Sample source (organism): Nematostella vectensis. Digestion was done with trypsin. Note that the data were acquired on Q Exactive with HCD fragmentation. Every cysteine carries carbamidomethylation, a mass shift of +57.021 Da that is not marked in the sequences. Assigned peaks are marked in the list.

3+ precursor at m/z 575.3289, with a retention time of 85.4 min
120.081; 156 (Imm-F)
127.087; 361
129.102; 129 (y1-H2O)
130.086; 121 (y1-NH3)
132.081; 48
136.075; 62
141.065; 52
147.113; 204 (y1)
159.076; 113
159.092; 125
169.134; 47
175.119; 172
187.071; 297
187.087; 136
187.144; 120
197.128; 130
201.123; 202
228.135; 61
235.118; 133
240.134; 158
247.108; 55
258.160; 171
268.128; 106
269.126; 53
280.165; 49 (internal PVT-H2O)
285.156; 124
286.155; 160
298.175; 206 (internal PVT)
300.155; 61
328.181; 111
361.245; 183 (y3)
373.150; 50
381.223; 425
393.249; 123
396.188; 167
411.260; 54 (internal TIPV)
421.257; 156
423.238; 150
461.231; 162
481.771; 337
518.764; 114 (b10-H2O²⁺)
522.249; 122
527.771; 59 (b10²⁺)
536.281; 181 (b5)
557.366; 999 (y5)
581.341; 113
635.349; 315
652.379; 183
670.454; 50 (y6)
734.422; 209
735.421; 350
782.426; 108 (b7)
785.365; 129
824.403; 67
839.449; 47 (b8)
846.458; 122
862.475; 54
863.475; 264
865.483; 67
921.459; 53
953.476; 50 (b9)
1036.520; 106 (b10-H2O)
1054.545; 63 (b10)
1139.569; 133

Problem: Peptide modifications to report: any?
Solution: Modifications to report: none.

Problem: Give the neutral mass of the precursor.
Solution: Multiplying (m/z − 1.00728) by 3 gives a neutral mass of 1722.965 Da.

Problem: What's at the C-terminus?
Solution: K, that is, lysine.

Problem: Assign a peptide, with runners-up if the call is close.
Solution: TPLHSFVGNTIPVTIK
Estimated probability: 0.98

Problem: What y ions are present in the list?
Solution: y1, y3, y5 and y6.